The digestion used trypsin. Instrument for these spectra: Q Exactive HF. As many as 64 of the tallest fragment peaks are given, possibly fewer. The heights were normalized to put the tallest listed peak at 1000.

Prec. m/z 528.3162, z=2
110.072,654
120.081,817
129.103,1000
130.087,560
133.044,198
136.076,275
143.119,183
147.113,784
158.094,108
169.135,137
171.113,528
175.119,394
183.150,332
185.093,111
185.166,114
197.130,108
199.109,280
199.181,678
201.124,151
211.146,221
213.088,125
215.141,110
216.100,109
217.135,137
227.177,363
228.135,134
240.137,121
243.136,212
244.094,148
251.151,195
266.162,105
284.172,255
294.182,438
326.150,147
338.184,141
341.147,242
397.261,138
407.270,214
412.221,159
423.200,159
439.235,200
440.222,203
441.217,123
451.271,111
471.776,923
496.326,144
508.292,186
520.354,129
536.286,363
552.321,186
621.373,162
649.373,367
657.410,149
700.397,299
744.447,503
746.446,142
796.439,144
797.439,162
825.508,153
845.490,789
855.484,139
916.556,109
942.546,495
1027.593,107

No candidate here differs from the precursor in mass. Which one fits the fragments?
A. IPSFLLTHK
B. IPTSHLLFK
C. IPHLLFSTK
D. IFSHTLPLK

IPTSHLLFK, option B. The b and y ions that match come to 6 for A, 12 for B, 5 for C and 4 for D.

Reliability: 99%
Fragment annotation: {"y1-H2O": 129.10, "y8++": 471.78, "imm F": 120.08, "y7": 845.49, "y1": 147.11, "internal LL-CO": 199.18, "imm H": 110.07, "y1-NH3": 130.09, "internal PT-CO": 171.11, "y6": 744.45, "y8": 942.55, "y2": 294.18, "b6": 649.37, "internal LL": 227.18, "b5": 536.29, "a2": 183.15, "internal PT": 199.11, "b2": 211.15, "y3": 407.27, "internal TSHL": 439.24, "internal HL": 251.15, "a5": 508.29, "a6": 621.37, "internal PTSH": 423.20, "y5": 657.41, "internal TSH": 326.15, "internal SHL": 338.18, "y4": 520.35, "internal SHLL": 451.27}